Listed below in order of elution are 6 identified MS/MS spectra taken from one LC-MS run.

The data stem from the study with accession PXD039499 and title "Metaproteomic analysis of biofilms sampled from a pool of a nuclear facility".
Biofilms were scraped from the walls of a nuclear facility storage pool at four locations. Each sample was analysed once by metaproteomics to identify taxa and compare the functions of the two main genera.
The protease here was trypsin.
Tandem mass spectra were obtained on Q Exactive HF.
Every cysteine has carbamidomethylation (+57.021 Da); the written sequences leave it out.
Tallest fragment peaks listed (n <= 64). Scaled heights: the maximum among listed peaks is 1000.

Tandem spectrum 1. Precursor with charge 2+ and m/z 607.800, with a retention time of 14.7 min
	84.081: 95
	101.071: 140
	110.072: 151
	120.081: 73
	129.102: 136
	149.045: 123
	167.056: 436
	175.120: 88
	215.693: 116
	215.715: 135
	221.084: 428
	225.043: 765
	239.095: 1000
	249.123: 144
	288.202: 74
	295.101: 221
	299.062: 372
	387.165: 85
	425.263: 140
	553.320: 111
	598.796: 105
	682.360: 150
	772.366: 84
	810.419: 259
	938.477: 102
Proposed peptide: EFQQEQHLR
Confidence: very strong
Matched peaks: y(6) 810.419 | immonium H 110.072 | y(5) 682.360 | a(2) 249.123 | immonium Q 101.071 | y(3) 425.263 | y(4) 553.320 | precursor-H2O 2+ 598.796 | y(7) 938.477 | y(1) 175.120 | b(3)-H2O 387.165 | y(2) 288.202 | immonium F 120.081

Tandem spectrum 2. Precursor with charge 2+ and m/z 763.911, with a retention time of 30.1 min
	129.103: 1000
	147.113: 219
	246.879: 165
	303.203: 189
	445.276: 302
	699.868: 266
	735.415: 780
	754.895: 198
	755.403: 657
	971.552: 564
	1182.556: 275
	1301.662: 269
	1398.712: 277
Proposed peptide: KPNTDGLNLEAAGVK
Confidence: strong
Matched peaks: y(1)-H2O 129.103 | precursor-NH3 2+ 755.403 | y(10) 971.552 | y(5) 445.276 | y(14) 1398.712 | y(13) 1301.662 | y(14) 2+ 699.868 | y(1) 147.113 | precursor-H2O 2+ 754.895 | y(3) 303.203

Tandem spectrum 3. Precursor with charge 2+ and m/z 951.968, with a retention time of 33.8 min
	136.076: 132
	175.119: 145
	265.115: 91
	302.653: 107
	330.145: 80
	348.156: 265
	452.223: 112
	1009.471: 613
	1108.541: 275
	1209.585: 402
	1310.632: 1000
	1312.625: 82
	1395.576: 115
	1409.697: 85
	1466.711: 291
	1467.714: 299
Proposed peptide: YTTAGVTTVNSQEVGGYR
Confidence: very strong
Matched peaks: y(12) 1310.632 | y(9) 1009.471 | y(11) 1209.585 | y(14) 13C 1467.714 | y(14) 1466.711 | y(10) 1108.541 | b(3)-H2O 348.156 | y(1) 175.119 | immonium Y 136.076 | y(4) 452.223 | b(2) 265.115 | y(13) 1409.697

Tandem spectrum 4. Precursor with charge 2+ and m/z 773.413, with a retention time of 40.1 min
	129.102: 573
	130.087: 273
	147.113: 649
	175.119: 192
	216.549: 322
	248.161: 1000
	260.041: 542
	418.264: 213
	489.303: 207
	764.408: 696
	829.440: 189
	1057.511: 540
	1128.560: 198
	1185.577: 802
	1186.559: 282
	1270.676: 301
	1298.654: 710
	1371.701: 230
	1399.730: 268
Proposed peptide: ETGLRELEEAGLTK
Confidence: strong
Matched peaks: y(2) 248.161 | b(11) 1185.577 | b(12) 1298.654 | precursor-H2O 2+ 764.408 | y(1) 147.113 | y(1)-H2O 129.102 | b(9) 1057.511 | y(1)-NH3 130.087 | b(13) 1399.730 | y(4) 418.264 | y(5) 489.303 | b(10) 1128.560

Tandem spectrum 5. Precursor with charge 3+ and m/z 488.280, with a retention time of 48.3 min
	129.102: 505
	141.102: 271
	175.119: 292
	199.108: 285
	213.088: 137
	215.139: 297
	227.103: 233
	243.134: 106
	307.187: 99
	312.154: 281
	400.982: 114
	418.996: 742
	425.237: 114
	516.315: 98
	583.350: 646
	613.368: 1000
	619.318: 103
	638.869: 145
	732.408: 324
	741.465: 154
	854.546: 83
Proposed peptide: APEPDVLKPLLDR
Confidence: very strong
Matched peaks: y(5) 613.368 | y(10) 2+ 583.350 | y(1) 175.119 | internal PE-CO 199.108 | internal PDV 312.154 | a(2) 141.102 | internal PE 227.103 | y(6) 741.465 | y(11)-H2O 2+ 638.869 | internal PD 213.088 | internal PDVL 425.237 | y(5) 2+ 307.187 | y(4) 516.315 | y(7) 854.546

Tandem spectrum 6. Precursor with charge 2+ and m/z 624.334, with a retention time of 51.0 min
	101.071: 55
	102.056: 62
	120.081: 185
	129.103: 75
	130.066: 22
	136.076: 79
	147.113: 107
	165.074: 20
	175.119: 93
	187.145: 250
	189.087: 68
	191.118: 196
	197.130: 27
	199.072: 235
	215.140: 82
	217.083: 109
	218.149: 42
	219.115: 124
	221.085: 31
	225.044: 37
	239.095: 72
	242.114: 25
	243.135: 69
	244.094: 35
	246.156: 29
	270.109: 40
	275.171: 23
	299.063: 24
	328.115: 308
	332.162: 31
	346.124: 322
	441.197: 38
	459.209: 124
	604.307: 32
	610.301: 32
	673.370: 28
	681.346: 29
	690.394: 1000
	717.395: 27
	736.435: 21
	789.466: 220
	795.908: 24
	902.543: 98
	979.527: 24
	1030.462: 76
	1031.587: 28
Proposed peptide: DTELVPYAIAR
Confidence: very strong
Matched peaks: y(6) 690.394 | b(3) 346.124 | b(3)-H2O 328.115 | b(2)-H2O 199.072 | y(7) 789.466 | b(4) 459.209 | b(2) 217.083 | y(8) 902.543 | y(1) 175.119 | internal EL-CO 215.140 | immonium Y 136.076 | internal EL 243.135 | a(2) 189.087 | immonium E 102.056 | b(4)-H2O 441.197 | internal PYA 332.162 | y(2) 246.156 | y(6)-NH3 673.370 | y(9) 1031.587 | internal VP 197.130